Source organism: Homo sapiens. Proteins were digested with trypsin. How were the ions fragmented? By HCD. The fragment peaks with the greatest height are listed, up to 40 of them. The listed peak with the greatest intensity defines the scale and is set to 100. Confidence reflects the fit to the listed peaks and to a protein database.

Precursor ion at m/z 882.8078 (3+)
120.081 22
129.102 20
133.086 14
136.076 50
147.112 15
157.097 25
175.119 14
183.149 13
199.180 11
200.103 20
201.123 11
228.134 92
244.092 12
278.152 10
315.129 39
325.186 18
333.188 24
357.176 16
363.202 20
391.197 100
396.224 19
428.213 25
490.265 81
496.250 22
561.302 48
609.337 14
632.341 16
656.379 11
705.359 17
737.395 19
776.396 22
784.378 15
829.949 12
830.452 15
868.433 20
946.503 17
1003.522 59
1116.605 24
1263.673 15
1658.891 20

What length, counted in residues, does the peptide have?
Residue count: 26.

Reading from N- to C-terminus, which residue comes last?
The residue is lysine (K).

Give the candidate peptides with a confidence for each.
1) (carb)-LAYVAAGDLAPINAFIGGLAAQEVMK, probability 0.90

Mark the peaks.
y1 +K 147.112; y2 +M 278.152; y6 705.359; y7 +A 776.396; y9 +GL 946.503; y10 +G 1003.522; y11 +I 1116.605; y12 +F 1263.673; y16 1658.891; y16^2 829.949; b1 +(carb)-L 157.097; b2 +A 228.134; b3 +Y 391.197; b4 +V 490.265; b5 +A 561.302; b6 +A 632.341; a1 129.102; a3 363.202; internal-AQ 200.103; internal-AGD 244.092; internal-AAGD 315.129; internal-PIN 325.186; internal-QEV 357.176; internal-APIN 396.224; internal-AQEV 428.213; internal-PINAFI 656.379; imm(F) 120.081; imm(Y) 136.076; y16^2 iso1 830.452

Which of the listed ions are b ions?
b1, b2, b3, b4, b5 and b6.

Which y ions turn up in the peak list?
y1, y2, y6, y7, y9, y10, y11, y12 and y16.